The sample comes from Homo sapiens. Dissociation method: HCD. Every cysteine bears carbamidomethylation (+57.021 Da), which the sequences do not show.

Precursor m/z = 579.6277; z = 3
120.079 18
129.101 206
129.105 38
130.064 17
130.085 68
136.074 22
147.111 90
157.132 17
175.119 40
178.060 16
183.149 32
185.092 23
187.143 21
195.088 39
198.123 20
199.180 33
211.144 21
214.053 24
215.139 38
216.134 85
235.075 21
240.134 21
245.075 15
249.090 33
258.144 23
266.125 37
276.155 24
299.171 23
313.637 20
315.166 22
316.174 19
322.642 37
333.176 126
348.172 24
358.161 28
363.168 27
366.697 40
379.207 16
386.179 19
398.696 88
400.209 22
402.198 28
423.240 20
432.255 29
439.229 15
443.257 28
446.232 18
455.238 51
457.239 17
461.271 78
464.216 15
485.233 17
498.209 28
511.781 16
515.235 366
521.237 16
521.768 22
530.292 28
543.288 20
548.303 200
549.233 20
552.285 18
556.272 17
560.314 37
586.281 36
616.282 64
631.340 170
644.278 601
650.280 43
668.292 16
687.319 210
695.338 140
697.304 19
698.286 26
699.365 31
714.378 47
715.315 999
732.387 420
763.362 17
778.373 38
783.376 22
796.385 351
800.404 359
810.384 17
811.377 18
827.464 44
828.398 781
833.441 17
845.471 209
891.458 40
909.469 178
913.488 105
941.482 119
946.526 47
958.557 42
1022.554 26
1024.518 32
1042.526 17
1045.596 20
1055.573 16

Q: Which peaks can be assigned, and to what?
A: 147.111 = y1, 276.155 = y2, 333.176 = y3, 461.271 = y4, 548.303 = y5, 695.338 = y6, 348.172 = y6^2, 796.385 = y7, 398.696 = y7^2, 909.469 = y8, 455.238 = y8^2, 1022.554 = y9, 511.781 = y9^2, 400.209 = b3, 515.235 = b4, 644.278 = b5, 322.642 = b5^2, 715.315 = b6, 358.161 = b6^2, 828.398 = b7, 941.482 = b8, 1042.526 = b9, 521.768 = b9^2, 129.101 = y1-H2O, 130.085 = y1-NH3, 258.144 = y2-H2O, 315.166 = y3-H2O, 443.257 = y4-H2O, 530.292 = y5-H2O, 631.340 = y6-CH4SO, 316.174 = y6-CH4SO^2, 732.387 = y7-CH4SO, 778.373 = y7-H2O, 366.697 = y7-CH4SO^2, 845.471 = y8-CH4SO, 891.458 = y8-H2O, 423.240 = y8-CH4SO^2, 446.232 = y8-H2O^2, 958.557 = y9-CH4SO, 498.209 = b4-NH3, 313.637 = b5-H2O^2, 697.304 = b6-H2O, 698.286 = b6-NH3, 810.384 = b7-H2O, 811.377 = b7-NH3, 1024.518 = b9-H2O, 586.281 = b10-H2O^2, 616.282 = a5, 687.319 = a6, 800.404 = a7, 913.488 = a8, 187.143 = internal-LT-CO, 198.123 = internal-SK-H2O, 215.139 = internal-LT, 216.134 = internal-SK, 235.075 = internal-M(ox)S, 245.075 = internal-DE, 249.090 = internal-TM(ox), 363.168 = internal-M(ox)SK, 402.198 = internal-SKGE, 464.216 = internal-TM(ox)SK

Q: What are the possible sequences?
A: RGWDEALLTM(ox)SKGEK - high

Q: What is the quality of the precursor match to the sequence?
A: +2.8 ppm, based on a calculated m/z of 579.6260.

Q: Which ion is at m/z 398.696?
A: The identity of the m/z 398.696 peak is y7^2: the last 7 residues (TMSKGEK), charge 2+.

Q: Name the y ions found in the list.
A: y1, y2, y3, y4, y5, y6, y7, y8 and y9.